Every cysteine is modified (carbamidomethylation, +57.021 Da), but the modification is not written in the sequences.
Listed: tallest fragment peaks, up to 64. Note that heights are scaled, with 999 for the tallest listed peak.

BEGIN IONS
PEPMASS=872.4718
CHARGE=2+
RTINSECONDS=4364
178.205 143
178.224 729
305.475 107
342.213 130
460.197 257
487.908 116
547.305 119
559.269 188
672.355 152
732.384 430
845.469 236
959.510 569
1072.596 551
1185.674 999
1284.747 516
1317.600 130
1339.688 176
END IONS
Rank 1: GCK[GG]VLLNIGQQMLR (confidence 99%)
Molecular formula: C73H130N24O21S2
Matched intensity: 75%
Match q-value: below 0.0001
Protein: High affinity cationic amino acid transporter 1 (SLC7A1, P30825)
Position in protein: 2-15
Protein's organism: Homo sapiens
Measured neutral mass: 1742.929 Da
Peak identities: 342.213 = internal K[GG]V; 460.197 = b3; 547.305 = y4; 559.269 = b4; 672.355 = b5; 732.384 = y6; 845.469 = y7; 959.510 = y8; 1072.596 = y9; 1185.674 = y10; 1284.747 = y11

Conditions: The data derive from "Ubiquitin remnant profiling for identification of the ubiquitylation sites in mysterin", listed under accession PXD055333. Sample species: Homo sapiens. Experimental condition: strain: HEK293T; material: cells; genotype: mysterin wild type overexpression; extract: K-ε-GG ubiquitin remnant peptide enrichment. Digestion protease: trypsin. Instrument = Orbitrap Fusion Lumos; fragmentation = HCD.